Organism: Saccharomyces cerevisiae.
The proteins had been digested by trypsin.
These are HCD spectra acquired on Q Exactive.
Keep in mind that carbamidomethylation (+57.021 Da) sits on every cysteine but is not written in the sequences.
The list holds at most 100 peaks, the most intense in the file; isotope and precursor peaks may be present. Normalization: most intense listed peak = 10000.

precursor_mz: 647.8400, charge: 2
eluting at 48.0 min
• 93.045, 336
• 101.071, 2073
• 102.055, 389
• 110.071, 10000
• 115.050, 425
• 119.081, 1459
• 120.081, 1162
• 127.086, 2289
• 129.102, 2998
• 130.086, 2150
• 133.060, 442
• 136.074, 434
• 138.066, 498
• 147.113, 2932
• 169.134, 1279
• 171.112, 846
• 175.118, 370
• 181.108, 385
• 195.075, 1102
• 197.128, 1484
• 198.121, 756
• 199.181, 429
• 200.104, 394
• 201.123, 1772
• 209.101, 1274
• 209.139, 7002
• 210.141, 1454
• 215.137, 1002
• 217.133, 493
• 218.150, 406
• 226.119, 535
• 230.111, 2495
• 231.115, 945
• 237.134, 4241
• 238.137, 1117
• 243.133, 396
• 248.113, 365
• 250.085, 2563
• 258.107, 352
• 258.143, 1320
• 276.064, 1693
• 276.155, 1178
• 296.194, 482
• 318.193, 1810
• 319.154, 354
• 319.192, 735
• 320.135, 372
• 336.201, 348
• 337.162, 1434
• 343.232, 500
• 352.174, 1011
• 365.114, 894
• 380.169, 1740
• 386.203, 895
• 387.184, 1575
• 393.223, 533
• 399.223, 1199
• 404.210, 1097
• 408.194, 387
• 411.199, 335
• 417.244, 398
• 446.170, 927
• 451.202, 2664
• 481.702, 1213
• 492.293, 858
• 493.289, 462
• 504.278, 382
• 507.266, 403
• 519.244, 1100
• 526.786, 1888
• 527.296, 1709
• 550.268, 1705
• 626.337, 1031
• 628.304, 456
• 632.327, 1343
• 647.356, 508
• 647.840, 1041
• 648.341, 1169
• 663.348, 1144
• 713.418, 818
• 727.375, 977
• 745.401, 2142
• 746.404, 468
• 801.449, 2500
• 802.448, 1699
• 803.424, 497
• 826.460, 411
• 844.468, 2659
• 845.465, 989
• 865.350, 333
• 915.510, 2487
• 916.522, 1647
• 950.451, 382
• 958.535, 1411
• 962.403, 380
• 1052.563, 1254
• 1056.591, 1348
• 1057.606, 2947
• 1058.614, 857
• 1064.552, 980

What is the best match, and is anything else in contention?
  (carb)-AQHAVILDQEK (probable, 90%)

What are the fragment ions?
101.071 = imm Q; 102.055 = imm E; 110.071 = imm H; 115.050 = b1+; 129.102 = y1-H2O+; 130.086 = y1-NH3+; 147.113 = y1+; 258.143 = y2-H2O+; 276.155 = y2+; 337.162 = int QHA; 352.174 = a3+; 380.169 = b3+; 386.203 = y3-H2O+; 387.184 = y3-NH3+; 404.210 = y3+; 451.202 = b4+; 519.244 = y4+; 526.786 = y9++; 550.268 = b5+; 632.327 = y5+; 647.840 = p++; 648.341 = p++ M+1; 663.348 = b6+; 745.401 = y6+; 746.404 = y6+ M+1; 826.460 = y7-H2O+; 844.468 = y7+; 845.465 = y7+ M+1; 915.510 = y8+; 916.522 = y8+ M+1; 1052.563 = y9+

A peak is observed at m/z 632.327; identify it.
That's y5+ at m/z 632.327, in other words the last 5 residues (LDQEK), charge 1+.